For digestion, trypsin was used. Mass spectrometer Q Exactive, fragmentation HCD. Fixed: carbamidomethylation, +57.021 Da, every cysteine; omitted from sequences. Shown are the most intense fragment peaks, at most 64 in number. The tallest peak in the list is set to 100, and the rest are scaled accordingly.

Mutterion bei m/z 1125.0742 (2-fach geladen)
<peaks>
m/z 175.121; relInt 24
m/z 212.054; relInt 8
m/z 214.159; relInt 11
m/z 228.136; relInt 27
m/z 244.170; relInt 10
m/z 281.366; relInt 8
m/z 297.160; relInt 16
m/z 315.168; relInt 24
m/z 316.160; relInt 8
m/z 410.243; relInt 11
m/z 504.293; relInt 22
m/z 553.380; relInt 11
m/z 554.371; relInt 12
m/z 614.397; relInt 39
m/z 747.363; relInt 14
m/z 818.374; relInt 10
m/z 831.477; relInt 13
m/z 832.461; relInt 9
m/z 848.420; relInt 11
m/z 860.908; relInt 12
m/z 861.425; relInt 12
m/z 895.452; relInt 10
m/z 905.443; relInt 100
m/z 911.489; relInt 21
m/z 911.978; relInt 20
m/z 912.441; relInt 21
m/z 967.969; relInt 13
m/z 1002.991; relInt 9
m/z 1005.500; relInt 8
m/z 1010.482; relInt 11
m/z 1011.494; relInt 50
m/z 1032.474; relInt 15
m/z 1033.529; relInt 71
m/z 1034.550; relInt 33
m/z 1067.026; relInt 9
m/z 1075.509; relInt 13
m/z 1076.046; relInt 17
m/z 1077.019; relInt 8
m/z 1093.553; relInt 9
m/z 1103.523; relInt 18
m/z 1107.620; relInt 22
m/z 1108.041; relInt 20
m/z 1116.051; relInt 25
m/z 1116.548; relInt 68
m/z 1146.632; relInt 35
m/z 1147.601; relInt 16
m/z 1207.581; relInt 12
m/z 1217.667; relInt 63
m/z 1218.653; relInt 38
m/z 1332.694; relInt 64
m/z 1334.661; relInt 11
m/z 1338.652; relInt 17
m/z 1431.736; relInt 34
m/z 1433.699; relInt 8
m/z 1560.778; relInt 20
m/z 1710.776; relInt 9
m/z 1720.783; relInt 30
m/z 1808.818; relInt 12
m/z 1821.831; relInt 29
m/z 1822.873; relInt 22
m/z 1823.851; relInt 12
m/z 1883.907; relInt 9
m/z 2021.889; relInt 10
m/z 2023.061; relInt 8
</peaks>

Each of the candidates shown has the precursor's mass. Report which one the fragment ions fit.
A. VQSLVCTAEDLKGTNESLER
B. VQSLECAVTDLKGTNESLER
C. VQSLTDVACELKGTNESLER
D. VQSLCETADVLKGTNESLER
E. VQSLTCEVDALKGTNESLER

Result: E, VQSLTCEVDALKGTNESLER.

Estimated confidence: confident, 99%
Peaks accounted for: y1 175.12; y6 747.36; y7 848.42; y8 905.44; y9 1033.53; y10 1146.63; y11 1217.67; y12 1332.69; y13 1431.74; y14 1560.78; y15(2+) 860.91; y16 1821.83; y17(2+) 967.97; y18(2+) 1011.49; y19(2+) 1075.51; b2 228.14; b3 315.17; b7 818.37; b9 1032.47; b10 1103.52; y18-NH3(2+) 1002.99; y19-NH3(2+) 1067.03; b3-H2O 297.16; b4-H2O 410.24; precursor-H2O(2+) 1116.05; precursor-NH3(2+) 1116.55